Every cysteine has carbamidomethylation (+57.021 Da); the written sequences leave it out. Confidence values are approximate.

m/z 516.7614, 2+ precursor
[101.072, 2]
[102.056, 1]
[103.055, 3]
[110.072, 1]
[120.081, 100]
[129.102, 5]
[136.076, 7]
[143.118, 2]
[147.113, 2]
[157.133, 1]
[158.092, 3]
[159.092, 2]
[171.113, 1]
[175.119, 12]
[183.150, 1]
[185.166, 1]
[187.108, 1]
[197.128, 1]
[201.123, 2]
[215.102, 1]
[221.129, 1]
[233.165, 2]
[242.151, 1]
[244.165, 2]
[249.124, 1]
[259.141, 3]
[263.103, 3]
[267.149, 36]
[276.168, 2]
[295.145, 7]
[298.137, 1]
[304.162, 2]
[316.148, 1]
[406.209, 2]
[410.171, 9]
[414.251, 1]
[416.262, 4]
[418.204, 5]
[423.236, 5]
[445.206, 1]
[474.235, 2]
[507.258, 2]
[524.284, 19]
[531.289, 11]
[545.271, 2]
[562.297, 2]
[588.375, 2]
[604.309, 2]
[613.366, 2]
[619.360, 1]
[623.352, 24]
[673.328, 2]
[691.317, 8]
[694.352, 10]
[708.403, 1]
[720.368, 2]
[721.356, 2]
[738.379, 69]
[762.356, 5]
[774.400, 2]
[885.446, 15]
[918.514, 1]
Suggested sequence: FFDVTFTR
Chance of being right: 99%
Formula: C50H69N11O13 | Theoretical neutral mass: 1031.5076 Da | Bond coverage: 7 of 7 | Measured neutral mass: 1031.508 Da | Order not fixed by the main ion series: none
Assignments: imm F (120.081) | y1-NH3 (158.092) | y1 (175.119) | internal-DV-CO (187.108) | internal-VT (201.123) | internal-DV (215.102) | internal-TF-CO (221.129) | internal-TF (249.124) | y2-NH3 (259.141) | internal-FD (263.103) | a2 (267.149) | y2 (276.168) | b2 (295.145) | y3-NH3 (406.209) | b3 (410.171) | y3 (423.236) | y4-NH3 (507.258) | y4 (524.284) | y5 (623.352) | y6-H2O (720.368) | y6-NH3 (721.356) | y6 (738.379) | y7 (885.446)

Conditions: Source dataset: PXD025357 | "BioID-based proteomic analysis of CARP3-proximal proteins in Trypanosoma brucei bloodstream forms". The sample was obtained from Trypanosoma brucei. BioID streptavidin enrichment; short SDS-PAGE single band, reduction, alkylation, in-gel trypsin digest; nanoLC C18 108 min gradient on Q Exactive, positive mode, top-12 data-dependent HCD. Experimental condition: material: cells; time: bloodstream form. The digest was prepared with trypsin. MS used: Q Exactive. Fragments with a clear isotope pattern were recalculated as singly charged ions.